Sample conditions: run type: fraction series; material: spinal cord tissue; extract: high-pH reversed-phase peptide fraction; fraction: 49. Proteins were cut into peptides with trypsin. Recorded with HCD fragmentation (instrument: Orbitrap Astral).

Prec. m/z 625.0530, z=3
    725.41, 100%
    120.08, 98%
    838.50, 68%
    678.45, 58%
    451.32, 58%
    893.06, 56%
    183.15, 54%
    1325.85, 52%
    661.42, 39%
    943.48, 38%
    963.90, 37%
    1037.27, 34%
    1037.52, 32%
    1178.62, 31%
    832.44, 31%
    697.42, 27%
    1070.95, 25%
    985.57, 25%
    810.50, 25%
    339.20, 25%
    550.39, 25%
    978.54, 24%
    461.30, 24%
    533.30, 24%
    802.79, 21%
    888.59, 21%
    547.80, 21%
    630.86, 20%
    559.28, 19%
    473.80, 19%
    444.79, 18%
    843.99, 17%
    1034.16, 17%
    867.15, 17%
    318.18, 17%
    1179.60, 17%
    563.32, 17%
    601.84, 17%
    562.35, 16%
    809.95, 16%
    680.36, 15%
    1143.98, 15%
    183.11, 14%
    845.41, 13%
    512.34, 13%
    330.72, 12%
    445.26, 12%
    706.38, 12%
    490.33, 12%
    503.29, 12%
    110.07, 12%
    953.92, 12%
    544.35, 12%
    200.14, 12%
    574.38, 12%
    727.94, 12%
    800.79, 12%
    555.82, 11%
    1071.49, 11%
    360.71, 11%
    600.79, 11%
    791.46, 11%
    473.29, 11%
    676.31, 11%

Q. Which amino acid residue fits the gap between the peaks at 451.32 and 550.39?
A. The distance between the peaks is 99.07, which fits the residue mass of valine (V), 99.07.

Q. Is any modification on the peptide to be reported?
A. The answer is yes: a TMTpro tag on the N-terminus and a TMTpro tag on K11.

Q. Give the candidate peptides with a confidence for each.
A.
1) [+304.2071]-GVTYLFPIQVK[+304.2071] | 99%

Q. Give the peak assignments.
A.
451.32,y1
550.39,y2
678.45,y3
888.59,y5
444.79,y5++
461.30,b2
562.35,b3
725.41,b4
838.50,b5
985.57,b6
661.42,y3-NH3
544.35,b3-H2O
697.42,a4
810.50,a5
339.20,internal PIQ
120.08,F immonium

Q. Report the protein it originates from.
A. ATP-dependent RNA helicase DDX50 (DDX50, Q9BQ39), residues 156 to 166.

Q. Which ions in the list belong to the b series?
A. b2, b3, b4, b5 and b6.

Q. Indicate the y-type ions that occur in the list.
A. y1, y2, y3 and y5.